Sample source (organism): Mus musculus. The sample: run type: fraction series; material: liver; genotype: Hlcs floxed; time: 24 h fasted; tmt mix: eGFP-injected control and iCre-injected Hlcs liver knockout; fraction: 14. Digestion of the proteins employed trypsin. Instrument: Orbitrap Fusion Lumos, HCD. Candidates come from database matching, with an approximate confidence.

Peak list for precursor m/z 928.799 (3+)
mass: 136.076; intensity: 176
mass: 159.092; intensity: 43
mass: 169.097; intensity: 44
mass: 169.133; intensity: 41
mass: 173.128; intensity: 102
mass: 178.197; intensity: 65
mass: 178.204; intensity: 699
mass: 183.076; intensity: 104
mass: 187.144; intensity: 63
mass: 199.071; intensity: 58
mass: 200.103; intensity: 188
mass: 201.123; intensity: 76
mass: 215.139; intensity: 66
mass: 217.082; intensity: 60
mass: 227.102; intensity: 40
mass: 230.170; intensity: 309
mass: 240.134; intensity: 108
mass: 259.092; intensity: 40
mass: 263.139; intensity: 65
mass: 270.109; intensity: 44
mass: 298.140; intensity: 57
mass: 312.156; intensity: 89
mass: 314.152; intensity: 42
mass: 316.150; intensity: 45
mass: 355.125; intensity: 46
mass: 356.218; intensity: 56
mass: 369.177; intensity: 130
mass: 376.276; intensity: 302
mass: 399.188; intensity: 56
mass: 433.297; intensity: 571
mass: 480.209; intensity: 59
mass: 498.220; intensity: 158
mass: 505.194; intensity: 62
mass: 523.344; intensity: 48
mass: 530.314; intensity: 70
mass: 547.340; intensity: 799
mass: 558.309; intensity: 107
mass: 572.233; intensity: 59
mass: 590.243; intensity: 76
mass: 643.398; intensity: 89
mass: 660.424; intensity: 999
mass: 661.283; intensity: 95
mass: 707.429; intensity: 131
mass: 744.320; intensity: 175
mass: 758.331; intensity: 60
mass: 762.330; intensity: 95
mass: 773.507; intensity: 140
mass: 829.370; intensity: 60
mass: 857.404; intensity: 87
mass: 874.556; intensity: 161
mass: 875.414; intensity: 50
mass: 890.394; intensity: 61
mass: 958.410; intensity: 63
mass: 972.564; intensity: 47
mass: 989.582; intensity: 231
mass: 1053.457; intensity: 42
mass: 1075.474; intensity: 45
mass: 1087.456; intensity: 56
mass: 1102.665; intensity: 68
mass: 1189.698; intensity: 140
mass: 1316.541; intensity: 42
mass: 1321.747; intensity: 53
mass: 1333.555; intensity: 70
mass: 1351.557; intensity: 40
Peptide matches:
* AQSSSEPAAEEYTLMSIDTIINGK[TMT6plex]: very high
Formula: C116[13C]4H195N28[15N]O44S | Calculated monoisotopic mass: 2783.3738 Da | Share of listed intensity explained: 73% | Cleavages seen: 16 of 23 | From protein: Glutamate--cysteine ligase catalytic subunit (Gclc, P97494) | Residues: 504-527 | Precursor neutral mass: 2783.375 Da | Order not fixed by the main ion series: A1-Q2, S3-E6, P7-A8, Y12-T13, L14-M15
What each peak is:
mass: 136.076; intensity: 176; annotation: Imm-Y
mass: 159.092; intensity: 43; annotation: unknown
mass: 169.097; intensity: 44; annotation: internal PA
mass: 169.133; intensity: 41; annotation: unknown
mass: 173.128; intensity: 102; annotation: internal SI-CO
mass: 178.197; intensity: 65; annotation: unknown
mass: 178.204; intensity: 699; annotation: unknown
mass: 183.076; intensity: 104; annotation: b2-NH3
mass: 187.144; intensity: 63; annotation: internal TL-CO
mass: 199.071; intensity: 58; annotation: internal SE-H2O
mass: 200.103; intensity: 188; annotation: b2
mass: 201.123; intensity: 76; annotation: internal SI
mass: 215.139; intensity: 66; annotation: internal TL
mass: 217.082; intensity: 60; annotation: internal SE
mass: 227.102; intensity: 40; annotation: internal EP
mass: 230.170; intensity: 309; annotation: tag ion
mass: 240.134; intensity: 108; annotation: internal PAA
mass: 259.092; intensity: 40; annotation: internal EE
mass: 263.139; intensity: 65; annotation: unknown
mass: 270.109; intensity: 44; annotation: b3-NH3
mass: 298.140; intensity: 57; annotation: internal EPA
mass: 312.156; intensity: 89; annotation: unknown
mass: 314.152; intensity: 42; annotation: unknown
mass: 316.150; intensity: 45; annotation: internal SID
mass: 355.125; intensity: 46; annotation: unknown
mass: 356.218; intensity: 56; annotation: unknown
mass: 369.177; intensity: 130; annotation: internal EPAA
mass: 376.276; intensity: 302; annotation: y1
mass: 399.188; intensity: 56; annotation: unknown
mass: 433.297; intensity: 571; annotation: y2
mass: 480.209; intensity: 59; annotation: unknown
mass: 498.220; intensity: 158; annotation: internal PAAEE
mass: 505.194; intensity: 62; annotation: unknown
mass: 523.344; intensity: 48; annotation: unknown
mass: 530.314; intensity: 70; annotation: y3-NH3
mass: 547.340; intensity: 799; annotation: y3
mass: 558.309; intensity: 107; annotation: unknown
mass: 572.233; intensity: 59; annotation: b6-H2O
mass: 590.243; intensity: 76; annotation: b6
mass: 643.398; intensity: 89; annotation: y4-NH3
mass: 660.424; intensity: 999; annotation: y4
mass: 661.283; intensity: 95; annotation: internal PAAEEY
mass: 707.429; intensity: 131; annotation: unknown
mass: 744.320; intensity: 175; annotation: unknown
mass: 758.331; intensity: 60; annotation: b8
mass: 762.330; intensity: 95; annotation: unknown
mass: 773.507; intensity: 140; annotation: y5
mass: 829.370; intensity: 60; annotation: b9
mass: 857.404; intensity: 87; annotation: unknown
mass: 874.556; intensity: 161; annotation: y6
mass: 875.414; intensity: 50; annotation: unknown
mass: 890.394; intensity: 61; annotation: unknown
mass: 958.410; intensity: 63; annotation: b10
mass: 972.564; intensity: 47; annotation: y7-NH3
mass: 989.582; intensity: 231; annotation: y7
mass: 1053.457; intensity: 42; annotation: unknown
mass: 1075.474; intensity: 45; annotation: unknown
mass: 1087.456; intensity: 56; annotation: b11
mass: 1102.665; intensity: 68; annotation: y8
mass: 1189.698; intensity: 140; annotation: y9
mass: 1316.541; intensity: 42; annotation: unknown
mass: 1321.747; intensity: 53; annotation: unknown
mass: 1333.555; intensity: 70; annotation: b13-H2O
mass: 1351.557; intensity: 40; annotation: b13